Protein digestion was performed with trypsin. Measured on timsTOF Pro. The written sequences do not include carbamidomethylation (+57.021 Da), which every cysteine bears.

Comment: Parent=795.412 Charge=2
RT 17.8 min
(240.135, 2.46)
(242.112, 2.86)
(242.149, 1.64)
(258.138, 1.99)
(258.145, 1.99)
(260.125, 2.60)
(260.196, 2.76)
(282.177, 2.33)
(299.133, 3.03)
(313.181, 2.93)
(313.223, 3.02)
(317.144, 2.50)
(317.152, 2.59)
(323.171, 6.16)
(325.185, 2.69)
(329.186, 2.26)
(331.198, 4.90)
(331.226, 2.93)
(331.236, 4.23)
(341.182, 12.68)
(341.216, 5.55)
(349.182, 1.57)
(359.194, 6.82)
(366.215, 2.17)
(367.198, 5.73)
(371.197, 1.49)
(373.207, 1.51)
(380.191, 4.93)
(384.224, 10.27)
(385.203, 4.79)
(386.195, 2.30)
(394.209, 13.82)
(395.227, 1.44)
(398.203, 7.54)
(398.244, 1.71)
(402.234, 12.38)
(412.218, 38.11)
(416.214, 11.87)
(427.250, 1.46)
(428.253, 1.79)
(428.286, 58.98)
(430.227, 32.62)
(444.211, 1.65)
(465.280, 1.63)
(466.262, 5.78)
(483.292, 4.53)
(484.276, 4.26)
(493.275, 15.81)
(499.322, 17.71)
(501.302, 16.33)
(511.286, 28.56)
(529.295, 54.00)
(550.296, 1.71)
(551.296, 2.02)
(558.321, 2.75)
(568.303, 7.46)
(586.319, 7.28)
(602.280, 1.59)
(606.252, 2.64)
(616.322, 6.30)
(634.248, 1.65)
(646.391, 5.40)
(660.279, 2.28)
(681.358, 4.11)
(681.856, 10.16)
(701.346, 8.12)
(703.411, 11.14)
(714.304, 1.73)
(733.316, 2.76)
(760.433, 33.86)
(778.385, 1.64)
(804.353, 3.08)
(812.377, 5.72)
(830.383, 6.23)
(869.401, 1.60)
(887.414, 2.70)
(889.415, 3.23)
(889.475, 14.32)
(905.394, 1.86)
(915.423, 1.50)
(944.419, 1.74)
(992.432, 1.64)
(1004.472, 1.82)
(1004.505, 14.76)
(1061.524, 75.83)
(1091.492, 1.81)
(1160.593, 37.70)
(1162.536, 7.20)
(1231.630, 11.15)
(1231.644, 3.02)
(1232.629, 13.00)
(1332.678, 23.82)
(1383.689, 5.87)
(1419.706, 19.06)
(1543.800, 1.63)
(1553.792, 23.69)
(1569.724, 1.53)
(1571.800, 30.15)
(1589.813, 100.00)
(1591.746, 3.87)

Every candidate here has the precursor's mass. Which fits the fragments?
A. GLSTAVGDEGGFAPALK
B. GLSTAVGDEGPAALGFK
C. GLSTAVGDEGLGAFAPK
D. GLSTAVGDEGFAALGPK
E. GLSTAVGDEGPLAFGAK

Answer: A
Matched fragment ions of the b and y series: 26 for A, 18 for B, 18 for C, 18 for D and 19 for E.

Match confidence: very high, 99%
Peak identities:
| m/z | ion |
|---|---|
| 240.135 | b3-H2O |
| 242.112 | STA-H2O internal |
| 258.145 | b3 |
| 260.125 | STA internal |
| 260.196 | y2 |
| 313.223 | y3-H2O |
| 331.198 | a4 |
| 331.236 | y3 |
| 341.182 | b4-H2O |
| 359.194 | b4 |
| 373.207 | LSTA internal |
| 402.234 | a5 |
| 412.218 | b5-H2O |
| 428.286 | y4 |
| 430.227 | b5 |
| 499.322 | y5 |
| 501.302 | a6 |
| 511.286 | b6-H2O |
| 529.295 | b6 |
| 558.321 | a7 |
| 568.303 | b7-H2O |
| 586.319 | b7 |
| 616.322 | y13²⁺ |
| 646.391 | y6 |
| 701.346 | b8 |
| 703.411 | y7 |
| 760.433 | y8 |
| 812.377 | b9-H2O |
| 830.383 | b9 |
| 869.401 | b10-H2O |
| 887.414 | b10 |
| 889.475 | y9 |
| 944.419 | b11 |
| 1004.505 | y10 |
| 1061.524 | y11 |
| 1091.492 | b12 |
| 1160.593 | y12 |
| 1162.536 | b13 |
| 1231.630 | y13 |
| 1232.629 | y13 iso1 |
| 1332.678 | y14 |
| 1419.706 | y15 |
| 1589.813 | precursor |